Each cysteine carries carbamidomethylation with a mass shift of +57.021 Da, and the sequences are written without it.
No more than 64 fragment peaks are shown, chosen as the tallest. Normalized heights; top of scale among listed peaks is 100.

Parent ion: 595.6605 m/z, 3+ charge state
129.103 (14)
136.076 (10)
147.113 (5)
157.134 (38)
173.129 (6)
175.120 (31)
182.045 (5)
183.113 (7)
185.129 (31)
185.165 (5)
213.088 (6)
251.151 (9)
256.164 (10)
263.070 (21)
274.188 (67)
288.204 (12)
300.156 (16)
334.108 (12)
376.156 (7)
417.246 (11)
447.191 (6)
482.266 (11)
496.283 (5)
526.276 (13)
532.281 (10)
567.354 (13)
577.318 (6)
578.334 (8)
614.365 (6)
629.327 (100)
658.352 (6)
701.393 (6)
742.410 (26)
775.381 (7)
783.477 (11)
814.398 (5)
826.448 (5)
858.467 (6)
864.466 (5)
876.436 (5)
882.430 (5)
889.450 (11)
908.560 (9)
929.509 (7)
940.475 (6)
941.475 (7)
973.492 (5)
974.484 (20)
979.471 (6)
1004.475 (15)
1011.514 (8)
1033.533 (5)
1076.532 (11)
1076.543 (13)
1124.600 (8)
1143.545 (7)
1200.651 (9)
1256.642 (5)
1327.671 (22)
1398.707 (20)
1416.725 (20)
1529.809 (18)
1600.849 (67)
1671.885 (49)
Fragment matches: 136.076 imm Y, 157.134 a2, 175.120 y1, 185.129 b2, 251.151 int LH, 256.164 b3, 274.188 y2, 526.276 y4, 864.466 y7-NH3, 1033.533 b9, 1200.651 y9, 1398.707 y11-H2O, 1416.725 y11, 1529.809 y12, 1600.849 y13, 1671.885 y14
Candidates:
#1 LAALTDRYELLHDVR | 0.99
Theoretical neutral mass: 1783.9581 Da
Explained intensity: 43%
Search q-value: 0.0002
Taxon: Streptomyces rimosus
Precursor neutral mass: 1783.960 Da
Stretches of unproven order: T5-D6, R7-E9, H12-D13

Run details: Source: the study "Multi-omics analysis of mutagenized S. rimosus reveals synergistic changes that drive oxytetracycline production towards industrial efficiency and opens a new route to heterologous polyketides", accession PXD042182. Derived from Streptomyces rimosus subsp. rimosus. Sample conditions: material: cells. The digestion used trypsin. For these measurements the instrument was Q Exactive HF. Note that fragments of known charge are reported as if singly charged.